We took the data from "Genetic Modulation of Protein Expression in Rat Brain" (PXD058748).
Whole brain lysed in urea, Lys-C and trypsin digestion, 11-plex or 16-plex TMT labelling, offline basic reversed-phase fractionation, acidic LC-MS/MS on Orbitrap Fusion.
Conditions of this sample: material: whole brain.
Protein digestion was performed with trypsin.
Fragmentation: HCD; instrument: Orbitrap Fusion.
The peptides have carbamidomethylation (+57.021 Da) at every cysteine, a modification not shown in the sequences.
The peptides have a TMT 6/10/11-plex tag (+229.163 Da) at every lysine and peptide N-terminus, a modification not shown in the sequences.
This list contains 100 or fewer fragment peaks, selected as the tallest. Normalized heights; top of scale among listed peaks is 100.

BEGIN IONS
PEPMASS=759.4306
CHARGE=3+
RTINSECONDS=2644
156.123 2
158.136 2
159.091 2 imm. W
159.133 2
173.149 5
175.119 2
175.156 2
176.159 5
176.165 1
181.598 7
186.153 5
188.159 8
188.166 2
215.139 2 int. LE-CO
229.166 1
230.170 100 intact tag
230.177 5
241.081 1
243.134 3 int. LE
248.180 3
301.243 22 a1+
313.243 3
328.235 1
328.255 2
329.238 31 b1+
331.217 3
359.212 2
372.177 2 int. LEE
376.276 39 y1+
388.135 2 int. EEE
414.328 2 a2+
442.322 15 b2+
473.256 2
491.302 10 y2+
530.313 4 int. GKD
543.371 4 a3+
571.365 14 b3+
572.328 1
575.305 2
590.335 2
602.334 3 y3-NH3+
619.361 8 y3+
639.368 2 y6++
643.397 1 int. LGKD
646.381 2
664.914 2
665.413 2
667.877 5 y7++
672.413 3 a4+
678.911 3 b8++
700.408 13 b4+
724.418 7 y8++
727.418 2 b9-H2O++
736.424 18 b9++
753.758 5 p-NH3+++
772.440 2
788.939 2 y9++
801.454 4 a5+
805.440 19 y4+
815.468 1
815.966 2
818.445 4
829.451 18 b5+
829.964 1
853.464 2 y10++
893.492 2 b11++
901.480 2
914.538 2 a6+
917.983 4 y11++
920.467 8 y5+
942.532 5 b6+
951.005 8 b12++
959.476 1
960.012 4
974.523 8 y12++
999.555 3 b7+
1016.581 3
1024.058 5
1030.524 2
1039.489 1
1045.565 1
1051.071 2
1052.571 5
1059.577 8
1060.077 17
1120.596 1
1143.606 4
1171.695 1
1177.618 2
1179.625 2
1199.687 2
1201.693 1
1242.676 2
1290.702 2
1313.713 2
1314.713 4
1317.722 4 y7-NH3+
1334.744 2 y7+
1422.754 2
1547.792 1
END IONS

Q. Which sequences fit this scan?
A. VLEEELGKDWQDK
Confidence: high, 99%

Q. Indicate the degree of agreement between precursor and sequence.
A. The error is +1.4 ppm relative to the theoretical m/z of 759.4296.